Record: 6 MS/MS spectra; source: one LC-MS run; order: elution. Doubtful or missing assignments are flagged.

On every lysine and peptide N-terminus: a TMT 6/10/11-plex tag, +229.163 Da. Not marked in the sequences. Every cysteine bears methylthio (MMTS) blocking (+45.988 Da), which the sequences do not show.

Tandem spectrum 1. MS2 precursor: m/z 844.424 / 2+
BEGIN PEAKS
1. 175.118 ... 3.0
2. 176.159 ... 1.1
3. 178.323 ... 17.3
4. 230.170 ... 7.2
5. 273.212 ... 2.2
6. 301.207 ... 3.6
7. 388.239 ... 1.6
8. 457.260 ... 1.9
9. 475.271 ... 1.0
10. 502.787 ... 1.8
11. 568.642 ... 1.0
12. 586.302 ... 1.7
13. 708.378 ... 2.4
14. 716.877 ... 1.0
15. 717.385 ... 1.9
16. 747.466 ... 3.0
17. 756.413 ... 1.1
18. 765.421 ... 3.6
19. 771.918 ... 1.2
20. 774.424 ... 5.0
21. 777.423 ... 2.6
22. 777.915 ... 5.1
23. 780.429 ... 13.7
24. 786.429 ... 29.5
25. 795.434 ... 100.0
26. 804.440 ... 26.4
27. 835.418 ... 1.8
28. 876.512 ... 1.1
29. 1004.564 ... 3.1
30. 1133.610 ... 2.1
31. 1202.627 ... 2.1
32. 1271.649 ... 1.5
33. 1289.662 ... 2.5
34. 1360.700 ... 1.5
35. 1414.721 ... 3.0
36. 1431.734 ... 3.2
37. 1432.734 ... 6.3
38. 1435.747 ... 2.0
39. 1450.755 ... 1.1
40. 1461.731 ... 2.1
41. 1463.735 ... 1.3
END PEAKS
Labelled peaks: 175.118 y1, 230.170 tag ion, 273.212 a1, 301.207 b1, 388.239 b2, 457.260 b3-H3PO4, 502.787 y7++, 586.302 b4-H3PO4, 708.378 b10-H3PO4++, 747.466 y4, 795.434 parent-H3PO4++, 835.418 parent-H2O++, 876.512 y5, 1004.564 y7, 1133.610 y8, 1202.627 y9-H3PO4, 1289.662 y10-H3PO4
Peptide matches:
1) ASS[Phospho]EGAEQSKR - very high, 98%
Elemental formula: C60[13C]8H117N18[15N]2O27P; Matched intensity: 51%; Protein's organism: Mus musculus

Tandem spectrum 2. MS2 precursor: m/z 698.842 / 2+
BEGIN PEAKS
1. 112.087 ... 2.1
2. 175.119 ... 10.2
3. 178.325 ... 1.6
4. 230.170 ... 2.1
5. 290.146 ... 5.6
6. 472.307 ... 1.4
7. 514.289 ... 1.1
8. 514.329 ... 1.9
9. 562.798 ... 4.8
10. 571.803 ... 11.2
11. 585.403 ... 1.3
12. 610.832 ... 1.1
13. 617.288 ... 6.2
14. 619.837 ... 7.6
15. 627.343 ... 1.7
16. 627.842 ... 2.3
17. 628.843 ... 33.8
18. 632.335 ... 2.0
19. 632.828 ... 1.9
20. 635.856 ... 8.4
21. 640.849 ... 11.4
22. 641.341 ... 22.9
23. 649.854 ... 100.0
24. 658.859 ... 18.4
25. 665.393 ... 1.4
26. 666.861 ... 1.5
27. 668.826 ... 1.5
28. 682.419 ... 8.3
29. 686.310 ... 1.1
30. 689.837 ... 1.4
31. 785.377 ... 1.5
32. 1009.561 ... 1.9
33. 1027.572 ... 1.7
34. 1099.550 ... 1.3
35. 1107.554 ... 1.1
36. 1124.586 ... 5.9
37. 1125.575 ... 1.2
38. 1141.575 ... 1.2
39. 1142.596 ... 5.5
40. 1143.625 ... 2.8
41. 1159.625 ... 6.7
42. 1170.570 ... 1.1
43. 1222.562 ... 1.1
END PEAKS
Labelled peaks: 112.087 immonium R-NH3, 175.119 y1, 230.170 tag ion, 290.146 y2, 514.329 b3, 562.798 b9-H3PO4++, 617.288 y5, 649.854 parent-H3PO4++, 682.419 b5-H3PO4, 686.310 y6-H3PO4, 689.837 parent-H2O++, 785.377 y7-H3PO4, 1009.561 b8-H3PO4, 1124.586 b9-H3PO4, 1222.562 b9
Peptide matches:
1) AGRVS[Phospho]PTEDR - very high, 99%
Elemental formula: C51[13C]4H95N17[15N]O22P; Matched intensity: 50%; Protein's organism: Mus musculus

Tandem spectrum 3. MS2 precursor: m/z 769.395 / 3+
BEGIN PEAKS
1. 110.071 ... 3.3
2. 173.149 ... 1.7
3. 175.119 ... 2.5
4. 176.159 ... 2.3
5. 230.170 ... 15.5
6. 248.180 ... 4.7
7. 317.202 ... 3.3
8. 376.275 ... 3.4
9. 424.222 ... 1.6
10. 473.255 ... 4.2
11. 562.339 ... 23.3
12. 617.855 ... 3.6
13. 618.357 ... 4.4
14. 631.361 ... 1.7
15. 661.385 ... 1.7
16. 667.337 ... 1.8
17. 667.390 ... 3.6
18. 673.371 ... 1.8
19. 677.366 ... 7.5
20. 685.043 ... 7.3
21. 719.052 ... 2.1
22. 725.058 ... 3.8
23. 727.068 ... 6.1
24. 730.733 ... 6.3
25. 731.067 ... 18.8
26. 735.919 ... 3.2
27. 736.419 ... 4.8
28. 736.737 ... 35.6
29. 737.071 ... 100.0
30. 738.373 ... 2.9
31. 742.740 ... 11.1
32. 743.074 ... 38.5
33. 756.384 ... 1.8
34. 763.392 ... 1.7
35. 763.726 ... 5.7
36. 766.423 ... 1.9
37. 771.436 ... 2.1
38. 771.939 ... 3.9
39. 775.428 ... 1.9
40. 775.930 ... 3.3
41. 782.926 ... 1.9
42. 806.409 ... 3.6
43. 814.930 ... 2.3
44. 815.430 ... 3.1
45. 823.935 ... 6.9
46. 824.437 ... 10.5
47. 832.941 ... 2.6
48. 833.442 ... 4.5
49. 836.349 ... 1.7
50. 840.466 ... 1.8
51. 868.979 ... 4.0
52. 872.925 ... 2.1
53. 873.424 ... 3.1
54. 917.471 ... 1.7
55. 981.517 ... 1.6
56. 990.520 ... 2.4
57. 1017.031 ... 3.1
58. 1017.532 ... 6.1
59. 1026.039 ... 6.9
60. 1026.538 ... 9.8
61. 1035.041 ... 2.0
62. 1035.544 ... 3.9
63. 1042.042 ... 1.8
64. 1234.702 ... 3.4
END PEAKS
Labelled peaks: 175.119 y1, 230.170 tag ion, 473.255 b2, 617.855 y11++, 618.357 y11++ iso1, 667.390 y12++, 736.737 parent-H3PO4+++, 763.392 parent-H2O+++, 763.726 parent-NH3+++, 917.471 y16++, 1234.702 y11
Peptide matches:
1) ENGIY[Phospho]SVTFTLLSGPSRR - low, 50%
2) ENGIYS[Phospho]VTFTLLSGPSRR - very low, 10%
3) other - low, 40%

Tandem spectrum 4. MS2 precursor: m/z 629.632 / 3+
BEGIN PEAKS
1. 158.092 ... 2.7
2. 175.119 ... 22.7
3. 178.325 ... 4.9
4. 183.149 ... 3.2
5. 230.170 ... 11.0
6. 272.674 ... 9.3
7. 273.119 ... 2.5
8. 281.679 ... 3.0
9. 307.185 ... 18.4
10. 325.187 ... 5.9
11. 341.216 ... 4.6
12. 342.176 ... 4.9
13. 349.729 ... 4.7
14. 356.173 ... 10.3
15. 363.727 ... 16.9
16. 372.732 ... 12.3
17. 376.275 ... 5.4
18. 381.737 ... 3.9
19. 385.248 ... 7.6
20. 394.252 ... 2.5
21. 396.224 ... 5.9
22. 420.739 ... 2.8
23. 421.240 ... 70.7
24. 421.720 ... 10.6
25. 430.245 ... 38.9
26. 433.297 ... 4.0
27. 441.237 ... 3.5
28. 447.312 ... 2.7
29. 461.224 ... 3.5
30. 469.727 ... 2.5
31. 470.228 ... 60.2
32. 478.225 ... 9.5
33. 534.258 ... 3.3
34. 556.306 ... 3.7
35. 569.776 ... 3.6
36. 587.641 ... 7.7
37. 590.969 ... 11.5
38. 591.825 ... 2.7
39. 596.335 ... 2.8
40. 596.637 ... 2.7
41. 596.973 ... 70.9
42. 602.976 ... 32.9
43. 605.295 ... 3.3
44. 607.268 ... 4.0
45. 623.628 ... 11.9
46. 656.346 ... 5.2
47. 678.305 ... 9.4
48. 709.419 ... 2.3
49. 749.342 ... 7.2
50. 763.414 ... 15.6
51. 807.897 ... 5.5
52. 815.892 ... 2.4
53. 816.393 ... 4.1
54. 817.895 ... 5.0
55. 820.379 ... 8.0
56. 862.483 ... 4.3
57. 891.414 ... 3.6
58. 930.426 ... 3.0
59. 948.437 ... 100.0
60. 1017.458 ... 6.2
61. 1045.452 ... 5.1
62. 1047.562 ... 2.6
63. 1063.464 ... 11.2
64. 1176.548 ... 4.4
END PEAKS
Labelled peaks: 158.092 y1-NH3, 175.119 y1, 230.170 tag ion, 272.674 b3++, 273.119 y2-NH3, 307.185 b4-H3PO4++, 356.173 b4++, 363.727 b5-H3PO4++, 421.240 b6-H3PO4++, 461.224 b6-H2O++, 470.228 b6++, 478.225 y4, 534.258 b8++, 556.306 b10-H3PO4++, 569.776 b9++, 591.825 b11-H3PO4++, 596.973 parent-H3PO4+++, 605.295 b10++, 607.268 y5, 623.628 parent-H2O+++, 656.346 b12-H3PO4++, 678.305 y6, 749.342 y7, 807.897 b15-H3PO4++, 820.379 y8, 891.414 y9, 930.426 y10-H2O, 948.437 y10, 1045.452 y11-H2O, 1063.464 y11, 1176.548 y12
Peptide matches:
1) ASRS[Phospho]LDGAAAAESTDR - high, 95%
Elemental formula: C69[13C]4H125N23[15N]O32P; Matched intensity: 68%; Protein's organism: Mus musculus

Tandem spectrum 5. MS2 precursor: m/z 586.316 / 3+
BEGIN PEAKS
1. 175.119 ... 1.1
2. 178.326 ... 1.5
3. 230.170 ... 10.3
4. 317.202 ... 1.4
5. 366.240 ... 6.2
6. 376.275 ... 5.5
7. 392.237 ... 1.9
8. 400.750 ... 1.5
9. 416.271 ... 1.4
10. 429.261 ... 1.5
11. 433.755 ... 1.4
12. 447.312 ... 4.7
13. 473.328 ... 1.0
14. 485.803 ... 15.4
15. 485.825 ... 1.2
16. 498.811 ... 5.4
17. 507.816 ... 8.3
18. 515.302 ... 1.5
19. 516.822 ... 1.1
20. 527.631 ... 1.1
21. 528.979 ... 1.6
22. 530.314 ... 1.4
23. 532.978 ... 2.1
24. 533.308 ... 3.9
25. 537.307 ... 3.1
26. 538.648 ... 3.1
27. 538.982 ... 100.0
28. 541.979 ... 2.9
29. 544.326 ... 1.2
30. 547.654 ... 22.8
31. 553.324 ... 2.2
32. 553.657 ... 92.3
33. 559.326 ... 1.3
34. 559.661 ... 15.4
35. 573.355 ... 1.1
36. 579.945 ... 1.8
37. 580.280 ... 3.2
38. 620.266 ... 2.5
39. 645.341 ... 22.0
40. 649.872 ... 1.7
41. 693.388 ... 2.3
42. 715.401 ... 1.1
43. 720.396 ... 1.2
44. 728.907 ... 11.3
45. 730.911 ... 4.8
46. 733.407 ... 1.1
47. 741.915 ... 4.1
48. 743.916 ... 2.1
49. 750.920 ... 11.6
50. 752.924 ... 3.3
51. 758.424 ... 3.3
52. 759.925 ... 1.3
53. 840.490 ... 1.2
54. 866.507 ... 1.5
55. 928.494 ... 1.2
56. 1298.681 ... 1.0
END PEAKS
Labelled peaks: 230.170 tag ion, 317.202 b1, 366.240 y4++, 376.275 y1, 400.750 y5-H3PO4++, 416.271 b2, 447.312 y2, 507.816 y7-H3PO4++, 530.314 b3, 553.657 parent-H3PO4+++, 645.341 b4, 758.424 b5, 928.494 b7-H3PO4
Peptide matches:
1) SVNDLTS[Phospho]QRAK - high, 95%
Elemental formula: C65[13C]8H128N19[15N]2O26P; Matched intensity: 39%; Protein's organism: Mus musculus

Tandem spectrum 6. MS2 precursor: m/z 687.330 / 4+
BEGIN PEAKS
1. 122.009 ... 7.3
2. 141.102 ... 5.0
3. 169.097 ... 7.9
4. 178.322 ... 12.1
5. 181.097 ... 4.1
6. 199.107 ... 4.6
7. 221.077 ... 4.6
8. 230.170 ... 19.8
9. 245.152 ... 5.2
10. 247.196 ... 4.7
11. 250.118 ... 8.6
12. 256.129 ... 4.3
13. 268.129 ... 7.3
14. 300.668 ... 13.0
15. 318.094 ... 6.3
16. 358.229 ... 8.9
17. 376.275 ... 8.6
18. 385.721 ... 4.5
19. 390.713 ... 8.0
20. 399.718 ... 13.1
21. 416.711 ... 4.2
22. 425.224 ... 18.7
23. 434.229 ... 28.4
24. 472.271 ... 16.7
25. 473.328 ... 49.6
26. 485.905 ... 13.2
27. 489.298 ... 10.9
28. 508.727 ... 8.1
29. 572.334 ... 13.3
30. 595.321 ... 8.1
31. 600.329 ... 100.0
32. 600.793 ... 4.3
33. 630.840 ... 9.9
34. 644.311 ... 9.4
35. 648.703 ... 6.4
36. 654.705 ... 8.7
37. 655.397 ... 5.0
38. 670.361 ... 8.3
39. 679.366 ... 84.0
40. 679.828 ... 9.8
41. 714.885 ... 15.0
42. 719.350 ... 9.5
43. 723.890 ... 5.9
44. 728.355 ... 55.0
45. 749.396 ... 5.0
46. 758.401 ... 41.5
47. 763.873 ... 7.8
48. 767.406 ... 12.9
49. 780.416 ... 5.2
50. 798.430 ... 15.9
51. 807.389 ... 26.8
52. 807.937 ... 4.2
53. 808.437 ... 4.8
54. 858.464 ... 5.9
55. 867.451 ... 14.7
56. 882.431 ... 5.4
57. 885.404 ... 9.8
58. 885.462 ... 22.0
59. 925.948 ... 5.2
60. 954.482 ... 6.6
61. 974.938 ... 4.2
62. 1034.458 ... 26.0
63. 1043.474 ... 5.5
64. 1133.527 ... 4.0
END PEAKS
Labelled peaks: 141.102 internal AP-CO, 169.097 internal AP, 181.097 internal PT-H2O, 199.107 internal PT, 230.170 tag ion, 256.129 internal SAP, 358.229 b1, 376.275 y1, 472.271 b2, 473.328 y2, 485.905 y11+++, 572.334 a3, 595.321 y9-H3PO4++, 600.329 b3, 600.793 y8++, 630.840 y10-H3PO4++, 644.311 y9++, 679.366 b4-H2O, 679.828 y10++, 714.885 y12-H3PO4++, 719.350 y11-H2O++, 728.355 y11++, 758.401 y13-H3PO4++, 763.873 y12++, 780.416 b5-H2O, 798.430 b5, 807.389 y13++, 807.937 y14-H3PO4++, 808.437 y14-H3PO4++ iso1, 867.451 b6-H2O, 882.431 y15-H3PO4++, 885.462 b6, 925.948 y16-H3PO4++, 974.938 y16++, 1034.458 b7, 1133.527 b8
Peptide matches:
1) QNQPTSCVSAPASSETSRS[Phospho]PK - moderate, 65%
2) QNQPTSCVSAPASSETS[Phospho]RSPK - very low, 10%
3) QNQPTSCVSAPASS[Phospho]ETSRSPK - very low, 10%
4) QNQPTSCVSAPASSET[Phospho]SRSPK - very low, 10%
Protein's organism: Mus musculus

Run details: organism=Mus musculus. Sample details: strain: C57BL/6J; material: quadriceps muscle; extract: TiO2 phosphopeptide enrichment (acetyl-lysine flow-through); sex: female; mixed groups: young, aged, aged + Corylin, pooled reference. The peptides come from proteins digested with trypsin. The mass spectrometer was Orbitrap Fusion Lumos.